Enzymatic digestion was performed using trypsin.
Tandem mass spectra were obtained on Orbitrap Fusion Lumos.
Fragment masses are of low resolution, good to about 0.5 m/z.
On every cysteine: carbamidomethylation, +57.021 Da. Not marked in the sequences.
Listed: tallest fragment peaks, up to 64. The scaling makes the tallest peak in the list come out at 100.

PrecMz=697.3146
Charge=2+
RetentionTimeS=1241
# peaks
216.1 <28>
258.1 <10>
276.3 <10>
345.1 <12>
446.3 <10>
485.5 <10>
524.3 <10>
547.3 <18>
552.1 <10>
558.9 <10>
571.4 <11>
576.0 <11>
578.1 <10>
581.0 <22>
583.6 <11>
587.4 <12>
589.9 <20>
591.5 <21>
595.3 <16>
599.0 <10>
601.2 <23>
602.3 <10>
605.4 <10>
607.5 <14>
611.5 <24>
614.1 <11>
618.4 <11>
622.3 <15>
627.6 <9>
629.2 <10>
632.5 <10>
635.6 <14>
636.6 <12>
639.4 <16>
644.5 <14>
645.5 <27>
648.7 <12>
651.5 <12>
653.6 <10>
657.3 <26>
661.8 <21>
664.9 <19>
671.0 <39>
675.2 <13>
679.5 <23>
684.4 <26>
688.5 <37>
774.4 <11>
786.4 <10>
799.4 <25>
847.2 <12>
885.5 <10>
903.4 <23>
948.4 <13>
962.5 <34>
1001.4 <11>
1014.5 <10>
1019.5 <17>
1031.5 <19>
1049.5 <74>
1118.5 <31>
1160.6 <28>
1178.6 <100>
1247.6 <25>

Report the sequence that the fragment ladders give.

Precursor record: m/z 697.3146 | charge 2+ | neutral mass 1392.615 Da.

y series | from C-terminus | start H2O + H+ (19.018):
y2 276.3: +257.3 = a gap, perhaps A + W, or C(+57.02) + P, or E + K/Q, or R + T
y4 446.3: +170.0 = a gap, perhaps A + V, or G + L/I
y5 547.3: +101.0 = T
y6 684.4: +137.1 = H
y7 799.4: +115.0 = D
y8 962.5: +163.1 = Y
y9 1049.5: +87.0 = S
y10 1178.6: +129.1 = E
How far from the last y ion to MH+? 215.0 = a gap, perhaps K/Q + S, or N + T

b ladder, starting at 1.007 for a proton, read from the N-terminus:
b2 216.1: +215.1 = a gap, perhaps K/Q + S, or N + T
b3 345.1: +129.0 = E
b5 595.3: +250.2 = a gap, perhaps H + L/I, or S + Y
b7 847.2: +251.9 = a gap, perhaps D + H
b8 948.4: +101.2 = T
b9 1019.5: +71.1 = A
b10 1118.5: +99.0 = V
b11 1247.6: +129.1 = E
Going from the last b ion to the whole peptide (MH+ minus water): 128.0 = K/Q

That gives [gap 215.1]ESYDHTAVE(K/Q); these steps do not settle the rest.

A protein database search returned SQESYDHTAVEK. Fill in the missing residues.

215.1: SQ, 215.091 by calculation
The peptide's calculated mass is 1392.616 Da.

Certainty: near certain
Interpreted peaks:
216.1: b(2)
276.3: y(2)
345.1: b(3)
446.3: y(4)
547.3: y(5)
589.9: y(10)^2+
595.3: b(5)
684.4: y(6)
688.5: precursor-H2O^2+
799.4: y(7)
847.2: b(7)
948.4: b(8)
962.5: y(8)
1001.4: b(9)-H2O
1019.5: b(9)
1031.5: y(9)-H2O
1049.5: y(9)
1118.5: b(10)
1160.6: y(10)-H2O
1178.6: y(10)
1247.6: b(11)